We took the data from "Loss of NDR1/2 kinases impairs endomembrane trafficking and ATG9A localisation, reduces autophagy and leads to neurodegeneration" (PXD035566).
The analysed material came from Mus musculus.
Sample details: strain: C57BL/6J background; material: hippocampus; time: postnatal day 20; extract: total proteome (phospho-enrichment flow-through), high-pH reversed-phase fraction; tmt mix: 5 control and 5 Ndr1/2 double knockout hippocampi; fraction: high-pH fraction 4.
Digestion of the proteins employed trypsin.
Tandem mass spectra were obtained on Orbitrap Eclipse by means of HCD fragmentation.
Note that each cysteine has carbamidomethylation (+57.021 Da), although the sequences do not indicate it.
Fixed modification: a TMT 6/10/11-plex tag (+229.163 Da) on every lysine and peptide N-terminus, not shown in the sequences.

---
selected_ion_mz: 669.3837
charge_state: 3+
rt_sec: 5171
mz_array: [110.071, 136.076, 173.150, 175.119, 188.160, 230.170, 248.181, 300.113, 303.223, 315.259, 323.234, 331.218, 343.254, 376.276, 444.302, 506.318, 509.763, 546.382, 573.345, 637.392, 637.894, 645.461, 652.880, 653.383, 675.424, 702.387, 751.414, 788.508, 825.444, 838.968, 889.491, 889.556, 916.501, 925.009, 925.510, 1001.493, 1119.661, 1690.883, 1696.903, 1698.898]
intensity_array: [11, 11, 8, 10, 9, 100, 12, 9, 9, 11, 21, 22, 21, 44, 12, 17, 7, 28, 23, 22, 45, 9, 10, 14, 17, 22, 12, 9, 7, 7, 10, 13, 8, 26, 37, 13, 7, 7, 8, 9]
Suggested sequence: TLEECRVTLEGLK
Posterior probability: 99%
Close rivals: none close
Molecular formula: C81[13C]8H154N20[15N]2O27S
Calculated mass: 2005.1284 Da
Mass error: +0.5 ppm
Matched intensity: 49%
Bond coverage: 10 of 12
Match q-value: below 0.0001
Species: Mus musculus
Order not fixed by the main ion series: C5-R6, G11-L12
Annotated peaks: 376.276 [y1], 546.382 [y3], 675.424 [y4], 788.508 [y5], 889.556 [y6], 652.880 [y9^2], 331.218 [b1], 444.302 [b2], 573.345 [b3], 702.387 [b4], 509.763 [b6^2], 1001.493 [b6-17], 303.223 [a1], 230.170 [tag ion], 653.383 [y9^2 iso1]